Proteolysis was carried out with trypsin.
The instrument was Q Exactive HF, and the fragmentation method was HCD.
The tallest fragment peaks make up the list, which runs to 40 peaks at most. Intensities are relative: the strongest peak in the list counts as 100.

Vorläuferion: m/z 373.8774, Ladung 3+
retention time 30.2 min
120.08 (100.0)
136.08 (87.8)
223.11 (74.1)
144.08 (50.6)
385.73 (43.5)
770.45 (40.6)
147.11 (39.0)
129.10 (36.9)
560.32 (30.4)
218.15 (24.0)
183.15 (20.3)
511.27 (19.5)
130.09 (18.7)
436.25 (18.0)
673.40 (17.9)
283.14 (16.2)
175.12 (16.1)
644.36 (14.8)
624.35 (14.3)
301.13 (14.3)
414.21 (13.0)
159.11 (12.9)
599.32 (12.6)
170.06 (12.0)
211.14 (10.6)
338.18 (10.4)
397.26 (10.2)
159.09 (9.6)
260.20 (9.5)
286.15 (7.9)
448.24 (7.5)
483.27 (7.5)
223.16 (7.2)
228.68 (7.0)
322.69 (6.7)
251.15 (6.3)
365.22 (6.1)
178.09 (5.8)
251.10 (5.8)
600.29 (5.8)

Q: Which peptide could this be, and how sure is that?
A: VSYPIYHIK
Confidence: 0.99

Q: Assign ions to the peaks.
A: 147.11 = y1, 260.20 = y2, 397.26 = y3, 673.40 = y5, 770.45 = y6, 385.73 = y6++, 129.10 = y1-H2O, 130.09 = y1-NH3, 159.11 = a2, 414.21 = internal IYH, 511.27 = internal PIYH, 624.35 = internal PIYHI, 136.08 = imm. Y

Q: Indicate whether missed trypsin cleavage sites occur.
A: No.

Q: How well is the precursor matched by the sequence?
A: We calculate m/z 373.8781, so the error is -1.8 ppm.

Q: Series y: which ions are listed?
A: y1, y2, y3, y5 and y6.

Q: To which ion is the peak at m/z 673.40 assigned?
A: mz=673.40; ion=y5; description=the last 5 residues (IYHIK), charge 1+